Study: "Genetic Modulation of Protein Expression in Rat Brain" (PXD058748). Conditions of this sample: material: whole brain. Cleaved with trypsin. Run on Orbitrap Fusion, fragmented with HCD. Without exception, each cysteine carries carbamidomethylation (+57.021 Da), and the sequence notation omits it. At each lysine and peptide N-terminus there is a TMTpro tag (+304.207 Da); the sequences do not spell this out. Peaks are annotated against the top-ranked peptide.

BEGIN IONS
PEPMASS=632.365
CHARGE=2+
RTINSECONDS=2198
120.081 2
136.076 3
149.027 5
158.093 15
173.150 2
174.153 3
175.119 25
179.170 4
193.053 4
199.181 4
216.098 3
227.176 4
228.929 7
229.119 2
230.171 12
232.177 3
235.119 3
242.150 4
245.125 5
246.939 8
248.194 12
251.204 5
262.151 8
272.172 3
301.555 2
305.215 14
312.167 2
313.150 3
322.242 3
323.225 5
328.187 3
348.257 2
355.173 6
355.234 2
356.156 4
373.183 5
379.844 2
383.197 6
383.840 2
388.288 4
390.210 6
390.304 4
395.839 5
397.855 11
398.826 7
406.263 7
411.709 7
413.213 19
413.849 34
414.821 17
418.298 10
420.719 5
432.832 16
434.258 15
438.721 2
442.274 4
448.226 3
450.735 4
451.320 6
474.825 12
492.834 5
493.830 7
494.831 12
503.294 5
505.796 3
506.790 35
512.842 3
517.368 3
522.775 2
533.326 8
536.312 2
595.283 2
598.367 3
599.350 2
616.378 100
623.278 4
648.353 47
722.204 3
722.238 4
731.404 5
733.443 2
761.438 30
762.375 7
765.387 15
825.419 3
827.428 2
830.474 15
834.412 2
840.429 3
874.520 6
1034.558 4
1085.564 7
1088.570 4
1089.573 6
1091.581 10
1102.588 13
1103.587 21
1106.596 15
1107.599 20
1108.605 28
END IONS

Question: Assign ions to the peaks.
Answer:
  158.093 y1-NH3+
  175.119 y1+
  245.125 y2-NH3+
  262.151 y2+
  305.215 tag ion
  328.187 int VDL
  355.234 int LLQ
  373.183 y3-NH3+
  390.210 y3+
  406.263 a1+
  434.258 b1+
  503.294 y4+
  533.326 b2+
  598.367 y5-H2O+
  599.350 y5-NH3+
  616.378 y5+
  648.353 b3+
  731.404 y6+
  733.443 a4+
  761.438 b4+
  830.474 y7+
  874.520 b5+

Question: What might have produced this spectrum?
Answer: EVDLLQSR
Assignment confidence: 0.99

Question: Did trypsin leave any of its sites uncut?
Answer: Zero missed sites.

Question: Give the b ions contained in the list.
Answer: b1, b2, b3, b4 and b5.